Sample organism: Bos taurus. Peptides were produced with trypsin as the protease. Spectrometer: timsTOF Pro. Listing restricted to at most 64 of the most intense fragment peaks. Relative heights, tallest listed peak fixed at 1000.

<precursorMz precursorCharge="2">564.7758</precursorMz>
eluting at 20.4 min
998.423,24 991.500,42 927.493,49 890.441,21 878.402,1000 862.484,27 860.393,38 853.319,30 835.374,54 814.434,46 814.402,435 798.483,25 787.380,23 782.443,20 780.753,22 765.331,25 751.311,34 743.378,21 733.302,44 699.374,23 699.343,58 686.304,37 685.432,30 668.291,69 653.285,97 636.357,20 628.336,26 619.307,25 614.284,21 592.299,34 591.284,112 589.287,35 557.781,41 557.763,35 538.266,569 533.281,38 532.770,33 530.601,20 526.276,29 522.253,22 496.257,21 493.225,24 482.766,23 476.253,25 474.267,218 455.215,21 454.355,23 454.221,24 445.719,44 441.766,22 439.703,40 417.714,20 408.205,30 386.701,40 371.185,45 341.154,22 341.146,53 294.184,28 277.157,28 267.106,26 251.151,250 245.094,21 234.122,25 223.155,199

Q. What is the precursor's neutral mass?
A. 1127.537 Da; that is (m/z − 1.00728) times 2.

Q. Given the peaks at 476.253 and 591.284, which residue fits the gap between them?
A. Between the peaks lies a gap of 115.031, matching aspartate (D), for which the residue mass is 115.027.

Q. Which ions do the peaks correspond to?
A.
a2	223.155
internal PM[Oxidation]	245.094
b2	251.151
y2-NH3	277.157
y2	294.184
internal PQD	341.146
y7++	439.703
y4-CH4SO	474.267
b4	476.253
y8++	496.257
y4	538.266
b5	591.284
y5	653.285
y7-CH4SO	814.402
b7	835.374
y7-H2O	860.393
y7	878.402
y8-CH4SO	927.493
y8	991.500

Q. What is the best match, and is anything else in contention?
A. HLPQDPM[Oxidation]FK
How sure: secure, 99%

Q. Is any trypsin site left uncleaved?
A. Zero.

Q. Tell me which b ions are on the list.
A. b2, b4, b5 and b7.

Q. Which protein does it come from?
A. Citrate synthase, mitochondrial (CS, Q29RK1), residues 367 to 375.